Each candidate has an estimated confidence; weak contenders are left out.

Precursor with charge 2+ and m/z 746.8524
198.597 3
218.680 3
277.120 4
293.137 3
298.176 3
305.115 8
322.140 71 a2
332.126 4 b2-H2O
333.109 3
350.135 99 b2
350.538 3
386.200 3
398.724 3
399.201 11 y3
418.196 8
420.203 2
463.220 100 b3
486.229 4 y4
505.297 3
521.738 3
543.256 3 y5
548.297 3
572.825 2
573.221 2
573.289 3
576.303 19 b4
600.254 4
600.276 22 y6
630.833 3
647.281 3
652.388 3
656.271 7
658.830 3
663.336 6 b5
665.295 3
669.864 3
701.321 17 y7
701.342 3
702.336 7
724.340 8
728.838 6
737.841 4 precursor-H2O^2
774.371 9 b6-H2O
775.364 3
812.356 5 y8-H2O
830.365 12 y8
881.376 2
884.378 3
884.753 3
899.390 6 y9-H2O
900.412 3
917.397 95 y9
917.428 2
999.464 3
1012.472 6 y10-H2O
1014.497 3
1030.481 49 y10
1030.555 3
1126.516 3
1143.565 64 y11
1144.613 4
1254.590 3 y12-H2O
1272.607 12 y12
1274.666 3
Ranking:
  (+57.02)-YELISETGGSHDK 0.85
  something unlisted 0.15
Formula: C63H97N17O25; Monoisotopic mass: 1491.6842 Da; Share of listed intensity explained: 81%; Backbone bonds with an ion: 10 of 12

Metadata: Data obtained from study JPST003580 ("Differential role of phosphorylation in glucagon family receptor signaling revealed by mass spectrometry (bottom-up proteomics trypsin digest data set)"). The sample is from Homo sapiens. Cleaved with trypsin.